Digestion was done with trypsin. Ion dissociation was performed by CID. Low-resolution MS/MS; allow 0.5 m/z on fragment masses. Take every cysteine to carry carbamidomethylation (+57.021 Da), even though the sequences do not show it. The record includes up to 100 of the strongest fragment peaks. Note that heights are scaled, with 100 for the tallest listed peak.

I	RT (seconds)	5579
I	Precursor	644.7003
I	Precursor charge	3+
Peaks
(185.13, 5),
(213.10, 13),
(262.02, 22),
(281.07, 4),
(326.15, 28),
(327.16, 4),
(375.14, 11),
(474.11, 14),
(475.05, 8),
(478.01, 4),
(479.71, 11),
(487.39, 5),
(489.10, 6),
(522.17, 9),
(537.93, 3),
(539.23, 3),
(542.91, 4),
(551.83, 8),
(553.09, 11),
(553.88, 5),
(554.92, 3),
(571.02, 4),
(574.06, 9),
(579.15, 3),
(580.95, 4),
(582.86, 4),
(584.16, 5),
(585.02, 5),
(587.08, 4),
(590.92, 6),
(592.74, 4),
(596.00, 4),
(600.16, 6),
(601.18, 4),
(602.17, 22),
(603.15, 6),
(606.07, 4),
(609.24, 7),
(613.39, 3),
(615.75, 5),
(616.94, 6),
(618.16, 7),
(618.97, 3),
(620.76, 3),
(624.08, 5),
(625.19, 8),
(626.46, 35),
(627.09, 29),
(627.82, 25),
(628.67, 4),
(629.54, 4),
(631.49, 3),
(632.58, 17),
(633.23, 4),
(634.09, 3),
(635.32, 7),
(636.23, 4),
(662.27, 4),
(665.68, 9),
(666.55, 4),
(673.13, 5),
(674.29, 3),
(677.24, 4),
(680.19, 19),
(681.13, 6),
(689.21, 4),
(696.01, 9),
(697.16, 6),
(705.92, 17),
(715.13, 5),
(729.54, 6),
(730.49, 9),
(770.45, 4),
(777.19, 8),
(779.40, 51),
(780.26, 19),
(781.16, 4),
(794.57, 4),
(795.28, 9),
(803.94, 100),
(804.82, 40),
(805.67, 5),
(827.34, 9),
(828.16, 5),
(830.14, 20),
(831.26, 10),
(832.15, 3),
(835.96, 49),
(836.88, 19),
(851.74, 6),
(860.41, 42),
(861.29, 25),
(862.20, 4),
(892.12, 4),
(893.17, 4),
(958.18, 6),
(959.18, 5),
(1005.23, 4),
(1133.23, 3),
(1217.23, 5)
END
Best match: LVIPVGTFFQDLQVIDK (very high)
Monoisotopic mass: 1931.0768 Da; Mass error: +1.2 ppm; Matched intensity: 50%; Backbone bonds with an ion: 12 of 16; Measured neutral mass: 1931.079 Da; Order taken from the database: L1-V2, P4-V5, Q10-D11, D16-K17
Peak labels: a2+ 185.13; b2+ 213.10; y2+ 262.02; b3+ 326.15; y3+ 375.14; y4+ 474.11; y8++ 479.71; b5+ 522.17; y9++ 553.09; y5+ 602.17; y5+ 13C 603.15; b11++ 609.24; y10++ 626.46; b7-H2O+ 662.27; b12++ 665.68; y11++ 677.24; b7+ 680.19; b7+ 13C 681.13; y12++ 705.92; b14++ 779.40; y14-NH3++ or y14-H2O++ 795.28; y14++ 803.94; b8+ 827.34; b8+ 13C 828.16; b15++ 835.96; y15++ 860.41